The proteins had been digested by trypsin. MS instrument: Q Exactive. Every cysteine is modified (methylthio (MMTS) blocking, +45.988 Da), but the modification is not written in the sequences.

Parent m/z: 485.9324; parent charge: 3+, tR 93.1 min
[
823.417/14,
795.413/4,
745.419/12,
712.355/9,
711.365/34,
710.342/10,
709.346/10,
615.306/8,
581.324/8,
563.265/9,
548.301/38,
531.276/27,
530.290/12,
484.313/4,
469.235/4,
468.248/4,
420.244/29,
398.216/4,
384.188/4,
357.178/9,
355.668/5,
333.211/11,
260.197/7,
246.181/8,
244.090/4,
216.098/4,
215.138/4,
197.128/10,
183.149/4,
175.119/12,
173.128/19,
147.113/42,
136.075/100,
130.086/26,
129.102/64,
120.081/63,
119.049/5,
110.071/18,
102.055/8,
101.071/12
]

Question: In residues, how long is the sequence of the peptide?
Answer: The peptide has 12 residues.

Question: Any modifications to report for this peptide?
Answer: No reportable modification.

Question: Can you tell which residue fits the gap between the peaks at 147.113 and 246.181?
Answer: Here the gap is 99.068, a match for valine (V) with its residue mass of 99.068.

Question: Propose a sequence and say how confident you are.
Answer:
1) LKIENFYQSSVK, 99%

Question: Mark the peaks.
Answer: imm(Q) (101.07), imm(E) (102.06), imm(F) (120.08), y1-H2O (129.10), y1-NH3 (130.09), imm(Y) (136.08), y1 (147.11), int QS (216.10), int EN (244.09), y2 (246.18), y3 (333.21), int IEN (357.18), y4 (420.24), b4 (484.31), y5-H2O (530.29), y5-NH3 (531.28), y5 (548.30), b5-NH3 (581.32), y6 (711.37), b6 (745.42)